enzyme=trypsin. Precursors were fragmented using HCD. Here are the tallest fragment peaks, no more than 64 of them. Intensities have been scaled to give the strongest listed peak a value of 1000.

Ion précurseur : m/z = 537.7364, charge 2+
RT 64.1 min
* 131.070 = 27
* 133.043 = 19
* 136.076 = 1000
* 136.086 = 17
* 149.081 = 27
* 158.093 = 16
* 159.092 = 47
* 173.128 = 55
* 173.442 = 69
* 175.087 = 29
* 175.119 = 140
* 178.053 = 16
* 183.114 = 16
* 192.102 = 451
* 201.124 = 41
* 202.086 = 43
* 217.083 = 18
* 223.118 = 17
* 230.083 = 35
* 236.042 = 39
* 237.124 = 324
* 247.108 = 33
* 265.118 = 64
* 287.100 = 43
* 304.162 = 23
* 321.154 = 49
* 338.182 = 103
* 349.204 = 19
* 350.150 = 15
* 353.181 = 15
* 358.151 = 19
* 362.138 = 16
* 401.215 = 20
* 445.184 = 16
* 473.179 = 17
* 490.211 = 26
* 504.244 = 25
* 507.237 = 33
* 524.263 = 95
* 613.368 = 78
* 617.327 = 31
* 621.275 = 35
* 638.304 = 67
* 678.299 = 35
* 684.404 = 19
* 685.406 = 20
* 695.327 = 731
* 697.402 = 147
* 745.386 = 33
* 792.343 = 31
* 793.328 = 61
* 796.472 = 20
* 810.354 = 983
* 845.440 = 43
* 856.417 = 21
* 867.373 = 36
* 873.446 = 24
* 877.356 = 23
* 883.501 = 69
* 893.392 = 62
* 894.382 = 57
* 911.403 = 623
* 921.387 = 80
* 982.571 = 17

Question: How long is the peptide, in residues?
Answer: Residues: 8.

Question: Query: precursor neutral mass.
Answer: The m/z less the proton mass (1.00728), all multiplied by 2, is 1073.458 Da.

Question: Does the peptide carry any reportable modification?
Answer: No modification to report.

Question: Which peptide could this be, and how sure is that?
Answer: YTDGNWYR
Confidence: near certain, 99%

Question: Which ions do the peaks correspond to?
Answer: 175.119 y1, 338.182 y2, 524.263 y3, 638.304 y4, 695.327 y5, 810.354 y6, 911.403 y7, 265.118 b2, 158.093 y1-NH3, 321.154 y2-NH3, 507.237 y3-NH3, 621.275 y4-NH3, 678.299 y5-NH3, 792.343 y6-H2O, 793.328 y6-NH3, 893.392 y7-H2O, 894.382 y7-NH3, 247.108 b2-H2O, 362.138 b3-H2O, 237.124 a2, 217.083 int TD, 287.100 int DGN, 350.150 int WY, 358.151 int GNW, 473.179 int DGNW, 136.076 imm(Y), 159.092 imm(W)